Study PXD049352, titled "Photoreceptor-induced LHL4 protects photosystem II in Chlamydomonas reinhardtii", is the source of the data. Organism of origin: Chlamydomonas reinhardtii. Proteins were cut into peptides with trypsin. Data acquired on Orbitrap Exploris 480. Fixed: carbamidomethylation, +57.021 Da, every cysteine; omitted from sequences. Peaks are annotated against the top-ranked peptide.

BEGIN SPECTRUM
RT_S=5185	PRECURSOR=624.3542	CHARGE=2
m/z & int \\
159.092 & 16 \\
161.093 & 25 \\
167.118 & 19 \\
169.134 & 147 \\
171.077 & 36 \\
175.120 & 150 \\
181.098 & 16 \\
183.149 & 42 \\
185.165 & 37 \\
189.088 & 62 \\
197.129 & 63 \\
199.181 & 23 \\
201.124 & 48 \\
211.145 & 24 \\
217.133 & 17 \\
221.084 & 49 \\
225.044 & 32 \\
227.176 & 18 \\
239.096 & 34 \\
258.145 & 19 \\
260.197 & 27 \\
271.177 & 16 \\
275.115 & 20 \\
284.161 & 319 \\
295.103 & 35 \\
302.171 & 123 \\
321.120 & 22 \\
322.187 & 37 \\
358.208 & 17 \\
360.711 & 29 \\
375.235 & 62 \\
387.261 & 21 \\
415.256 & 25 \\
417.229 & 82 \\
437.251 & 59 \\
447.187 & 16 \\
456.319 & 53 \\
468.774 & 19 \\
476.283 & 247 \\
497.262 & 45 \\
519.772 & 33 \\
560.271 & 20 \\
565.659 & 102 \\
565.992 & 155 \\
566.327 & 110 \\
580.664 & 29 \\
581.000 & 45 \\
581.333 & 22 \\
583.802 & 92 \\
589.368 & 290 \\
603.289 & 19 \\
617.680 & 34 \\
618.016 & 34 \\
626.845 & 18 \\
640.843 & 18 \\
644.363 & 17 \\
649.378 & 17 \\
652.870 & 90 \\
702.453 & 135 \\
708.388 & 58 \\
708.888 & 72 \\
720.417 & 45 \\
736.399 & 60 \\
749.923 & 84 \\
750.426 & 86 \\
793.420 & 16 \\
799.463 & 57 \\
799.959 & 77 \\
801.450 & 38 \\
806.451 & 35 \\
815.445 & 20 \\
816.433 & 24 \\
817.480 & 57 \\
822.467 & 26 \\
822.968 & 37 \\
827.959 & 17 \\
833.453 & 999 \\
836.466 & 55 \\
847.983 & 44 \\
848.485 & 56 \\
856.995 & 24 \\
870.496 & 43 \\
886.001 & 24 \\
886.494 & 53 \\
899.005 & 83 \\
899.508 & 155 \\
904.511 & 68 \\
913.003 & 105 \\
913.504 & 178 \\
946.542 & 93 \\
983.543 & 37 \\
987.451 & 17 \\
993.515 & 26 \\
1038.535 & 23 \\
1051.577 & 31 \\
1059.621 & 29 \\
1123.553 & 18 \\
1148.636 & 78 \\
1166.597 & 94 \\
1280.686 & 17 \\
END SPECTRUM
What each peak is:
y1 +R	175.120
y3 +YV	437.251
y6 +IAD	736.399
y7 +P	833.453
y7++	417.229
y8 +L	946.542
y9 +L	1059.621
b2 +TS	189.088
b3 +L	302.171
b4 +L	415.256
y7-H2O	815.445
y7-NH3	816.433
b2-H2O	171.077
b3-H2O	284.161
a2	161.093
a4	387.261
int(PIADY)	560.271
Candidate: TSLLPIADYVR
Certainty: confident, 99%
Elemental formula: C57H94N14O17
Precursor mass error: +1.4 ppm
Cleavages seen: 6 of 10
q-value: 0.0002
From protein: Methyltransferase type 11 domain-containing protein (CHLRE_06g286350v5, A0A2K3DQ49)
Residues: 356-366
Species: Chlamydomonas reinhardtii
Residues the ladder does not order: T1-S2, I6-D8, Y9-V10